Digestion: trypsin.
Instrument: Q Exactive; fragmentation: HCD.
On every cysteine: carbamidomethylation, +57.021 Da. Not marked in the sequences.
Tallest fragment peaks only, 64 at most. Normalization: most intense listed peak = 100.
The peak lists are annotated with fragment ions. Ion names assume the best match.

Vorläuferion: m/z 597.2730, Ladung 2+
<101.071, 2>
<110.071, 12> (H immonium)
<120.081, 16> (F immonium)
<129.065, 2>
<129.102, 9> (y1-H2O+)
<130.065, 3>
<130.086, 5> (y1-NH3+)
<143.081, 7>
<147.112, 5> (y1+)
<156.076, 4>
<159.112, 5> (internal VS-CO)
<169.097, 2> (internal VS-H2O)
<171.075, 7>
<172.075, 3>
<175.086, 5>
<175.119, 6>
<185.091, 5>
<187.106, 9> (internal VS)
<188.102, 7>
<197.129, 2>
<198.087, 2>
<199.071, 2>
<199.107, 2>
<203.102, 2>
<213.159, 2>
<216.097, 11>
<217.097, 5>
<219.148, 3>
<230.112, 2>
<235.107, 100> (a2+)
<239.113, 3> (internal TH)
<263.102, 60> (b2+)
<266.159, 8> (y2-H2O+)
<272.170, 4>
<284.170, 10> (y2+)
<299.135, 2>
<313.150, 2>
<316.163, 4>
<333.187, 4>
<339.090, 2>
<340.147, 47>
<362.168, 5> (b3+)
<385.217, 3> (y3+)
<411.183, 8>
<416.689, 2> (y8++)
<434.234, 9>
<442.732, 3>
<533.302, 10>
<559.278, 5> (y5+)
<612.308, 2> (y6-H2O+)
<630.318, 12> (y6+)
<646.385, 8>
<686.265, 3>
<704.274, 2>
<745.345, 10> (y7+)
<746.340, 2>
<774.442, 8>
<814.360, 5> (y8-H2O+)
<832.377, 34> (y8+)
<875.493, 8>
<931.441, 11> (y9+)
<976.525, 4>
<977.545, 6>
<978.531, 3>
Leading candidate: DFVSDASSTHK [0.99]
Mods: none | Molecular formula: C50H76N14O20 | Monoisotopic mass: 1192.5360 Da | Explained intensity: 60% | Bonds covered: 8 of 10 | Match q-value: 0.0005 | Neutral mass: 1192.531 Da | Order not fixed by the main ion series: D1-F2
Probably co-isolated: NTTTQLVTGTR, 2+, precursor 596.32. Ions: y1+ 175.12, b2+ 216.10, y3+ 333.19, y4+ 434.23, y5+ 533.30, y6+ 646.39, y7+ 774.44, y8+ 875.49